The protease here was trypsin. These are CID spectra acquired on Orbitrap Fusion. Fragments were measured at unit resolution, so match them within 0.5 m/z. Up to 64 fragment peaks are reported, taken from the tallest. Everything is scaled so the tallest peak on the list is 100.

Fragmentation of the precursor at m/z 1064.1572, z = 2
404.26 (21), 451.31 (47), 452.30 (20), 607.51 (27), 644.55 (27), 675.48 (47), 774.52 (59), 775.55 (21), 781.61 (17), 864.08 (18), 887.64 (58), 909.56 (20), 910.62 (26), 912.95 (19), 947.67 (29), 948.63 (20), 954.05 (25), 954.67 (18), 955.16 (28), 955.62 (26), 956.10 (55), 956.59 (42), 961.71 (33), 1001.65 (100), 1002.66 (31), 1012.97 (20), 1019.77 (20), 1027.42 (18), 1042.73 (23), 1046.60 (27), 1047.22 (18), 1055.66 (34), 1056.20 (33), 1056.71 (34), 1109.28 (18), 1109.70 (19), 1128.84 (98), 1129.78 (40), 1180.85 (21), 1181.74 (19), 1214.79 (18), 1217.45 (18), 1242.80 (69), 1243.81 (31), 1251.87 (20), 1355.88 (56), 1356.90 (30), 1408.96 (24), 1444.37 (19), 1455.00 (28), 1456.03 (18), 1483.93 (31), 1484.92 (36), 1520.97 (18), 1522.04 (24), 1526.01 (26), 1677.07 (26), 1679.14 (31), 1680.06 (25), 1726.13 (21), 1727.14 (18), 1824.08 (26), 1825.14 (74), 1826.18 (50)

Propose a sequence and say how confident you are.
  (itraq8)-LLIHQSLAGGIIGVK(itraq8): high, 95%

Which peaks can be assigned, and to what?
| m/z | ion |
|---|---|
| 451.31 | y1 |
| 1055.66 | parent-H2O++ |
| 1483.93 | y12 |
| 947.67 | y7 |
| 644.55 | b3 |
| 607.51 | y3 |
| 1677.07 | b14 |
| 1180.85 | b8 |
| 948.63 | y7 13C |
| 452.30 | y1 13C |
| 909.56 | b5 |
| 1109.70 | b7 |
| 1181.74 | b8 13C |
| 1520.97 | b12 |
| 781.61 | b4 |

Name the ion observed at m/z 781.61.
m/z 781.61 represents b4, namely the first 4 residues (LLIH), charge 1+.

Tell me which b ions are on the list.
b3, b4, b5, b7, b8, b12 and b14.

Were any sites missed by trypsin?
No missed sites.

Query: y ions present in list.
y1, y3, y7 and y12.